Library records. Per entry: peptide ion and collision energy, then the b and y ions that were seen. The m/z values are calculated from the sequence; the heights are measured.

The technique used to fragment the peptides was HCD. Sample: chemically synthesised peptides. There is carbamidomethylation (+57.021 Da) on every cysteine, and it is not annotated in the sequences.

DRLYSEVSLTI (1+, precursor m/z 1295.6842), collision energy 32
764.3574 , 999 b6
272.1353 , 696 b2
1180.6572 , 577 y10
233.1496 , 320 y2
863.4258 , 309 b7
385.2194 , 298 b3
635.3148 , 246 b5

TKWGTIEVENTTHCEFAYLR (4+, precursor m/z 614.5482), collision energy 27
770.8461 , 999 y12++
706.3248 , 803 y11++
820.3803 , 723 y13++
816.4250 , 438 b7
884.9016 , 397 y14++
230.1499 , 246 b2
649.3033 , 240 y10++
687.3824 , 232 b6
574.2984 , 226 b5
408.7162 , 193 b7++
598.7795 , 185 y9++
451.2664 , 182 y3
669.3719 , 175 y5
522.3035 , 170 y4
798.4145 , 166 y6
548.2557 , 159 y8++
958.4451 , 136 y7
915.4935 , 118 b8
893.9069 , 87 b15++
785.3793 , 84 y19+++
1095.5040 , 82 y8
344.1949 , 73 b6++
288.2030 , 72 y2
547.2560 , 71 y13+++
399.7109 , 66 y6++
175.1190 , 64 y1
941.4436 , 49 y15++
458.2504 , 47 b8++
1044.5360 , 44 b9
335.1896 , 41 y5++
473.2507 , 41 b4
416.2292 , 40 b3
1196.5518 , 31 y9
1020.4782 , 27 y17++

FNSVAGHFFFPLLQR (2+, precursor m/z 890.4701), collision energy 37
1067.6036 , 999 y8
920.5353 , 934 y7
626.3984 , 827 y5
262.1186 , 797 b2
1332.7212 , 610 y11
1261.6841 , 602 y10
773.4669 , 573 y6
175.1190 , 426 y1
349.1506 , 419 b3
1204.6626 , 289 y9
713.3365 , 157 b7
1518.8217 , 119 y13
303.1775 , 103 y2
860.4050 , 100 b8
1431.7896 , 97 y12
416.2616 , 91 y3
602.8349 , 60 y9++

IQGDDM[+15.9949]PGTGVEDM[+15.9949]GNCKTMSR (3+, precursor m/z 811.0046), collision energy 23
1095.4320 , 999 y20++
878.3766 , 505 y16++
773.3134 , 288 b7
242.1499 , 244 b2
951.8943 , 141 y17++
1009.4077 , 80 y18++
750.8156 , 78 y13++
676.2607 , 73 b6
1066.9213 , 66 y19++
550.7359 , 47 y9++
529.2253 , 37 b5
299.1714 , 27 b3
1100.4646 , 22 y9
414.1983 , 19 b4
1159.4612 , 18 y21++
829.8502 , 18 y15++

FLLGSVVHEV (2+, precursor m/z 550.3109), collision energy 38
384.1878 , 999 y3
261.1598 , 491 b2
726.3781 , 258 y7
839.4622 , 252 y8
483.2562 , 179 y4
669.3566 , 59 y6
582.3246 , 41 y5
952.5462 , 35 y9
247.1288 , 25 y2
118.0863 , 16 y1

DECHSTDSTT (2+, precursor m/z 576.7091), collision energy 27
120.0655 , 999 y1
845.2730 , 846 b7
221.1132 , 436 y2
932.3051 , 409 b8
730.2461 , 166 b6
423.1401 , 150 b7++

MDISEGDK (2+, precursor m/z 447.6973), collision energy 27
763.3469 , 999 y7
648.3199 , 694 y6
535.2358 , 612 y5
247.0747 , 441 b2
319.1612 , 161 y3
448.2038 , 151 y4
147.1128 , 51 y1
360.1588 , 38 b3
262.1397 , 31 y2
324.6636 , 20 y6++

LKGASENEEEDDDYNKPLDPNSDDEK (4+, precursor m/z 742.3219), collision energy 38
804.3370 , 999 y7
1129.5007 , 492 y10
1130.4980 , 317 b20++
276.1554 , 227 y2
593.2413 , 220 y5
829.4050 , 220 b8
402.6721 , 150 y7++
147.1128 , 137 y1
700.3624 , 134 b7
707.2842 , 120 y6
391.1823 , 112 y3
506.2093 , 111 y4
586.3195 , 105 b6
919.3640 , 92 y8
242.1863 , 91 b2
565.2540 , 70 y10++
350.6848 , 67 b7++

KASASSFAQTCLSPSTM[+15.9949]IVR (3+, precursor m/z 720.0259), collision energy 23
819.4393 , 999 y7
906.4713 , 591 y8
410.2233 , 383 y7++
670.3192 , 215 b13++
453.7393 , 206 y8++
878.4366 , 204 b9
1019.5554 , 195 y9
626.8032 , 177 b12++
979.4843 , 112 b10
679.3409 , 108 b7
1339.6311 , 101 b13
570.2611 , 97 b11++
490.2458 , 92 b10++
1139.5150 , 84 b11
750.3781 , 78 b8
1252.5990 , 78 b12
1179.5861 , 44 y10
590.2966 , 40 y10++
1280.6337 , 37 y11
175.1190 , 34 y1
722.3865 , 32 y6
375.6927 , 23 b8++

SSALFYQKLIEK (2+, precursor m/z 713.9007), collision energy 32
1068.6088 , 999 y8
921.5404 , 959 y7
246.1084 , 946 b3
359.1925 , 440 b4
276.1554 , 380 y2
591.3501 , 371 y9++
534.8080 , 353 y8++
147.1128 , 339 y1
758.4771 , 313 y6
626.8687 , 301 y10++
630.4185 , 291 y5
502.3235 , 253 y4
1038.5619 , 253 b9
389.2395 , 230 y3
1181.6929 , 203 y9
175.0713 , 174 b2
1151.6459 , 164 b10
506.2609 , 158 b5
670.3846 , 139 y11++
1252.7300 , 74 y10
669.3243 , 72 b6
461.2738 , 71 y7++
925.4778 , 68 b8
1280.6885 , 61 b11
797.3828 , 58 b7
463.2425 , 19 b8++
519.7845 , 11 b9++

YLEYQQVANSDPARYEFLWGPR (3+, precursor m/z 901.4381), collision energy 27
696.3646 , 999 y11++
889.9341 , 812 y15++
1149.0586 , 809 y19++
1213.5798 , 759 y20++
1003.4976 , 758 y17++
939.4683 , 579 y16++
1067.5269 , 553 y18++
1067.5309 , 553 y8
277.1547 , 402 b2
406.1973 , 304 b3
854.4155 , 199 y14++
995.4833 , 146 b8
797.3940 , 98 y13++
1270.1218 , 66 y21++
1391.7219 , 53 y11
775.4250 , 50 y6
569.2606 , 50 b4
825.3777 , 50 b6
924.4462 , 48 b7
753.8781 , 32 y12++
175.1190 , 30 y1
1196.5582 , 27 b10

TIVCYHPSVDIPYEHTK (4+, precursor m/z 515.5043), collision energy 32
774.3604 , 999 b6
774.3781 , 999 y6
387.6927 , 774 y6++
215.1390 , 347 b2
677.3253 , 326 y5
385.2194 , 153 y3
514.2620 , 143 y4
873.4012 , 85 y14++
248.1605 , 82 y2
1172.5405 , 76 b10
1285.6245 , 72 b11
1285.6423 , 72 y11
1002.4891 , 38 y8
887.4622 , 38 y7
444.2347 , 32 y7++
643.3159 , 30 b11++
643.3248 , 30 y11++
147.1128 , 29 y1
314.2074 , 27 b3
586.7739 , 25 b10++
793.3859 , 24 y13++
711.8542 , 22 y12++
1188.5895 , 15 y10
1101.5575 , 13 y9
922.9354 , 12 y15++
429.2190 , 8 y11+++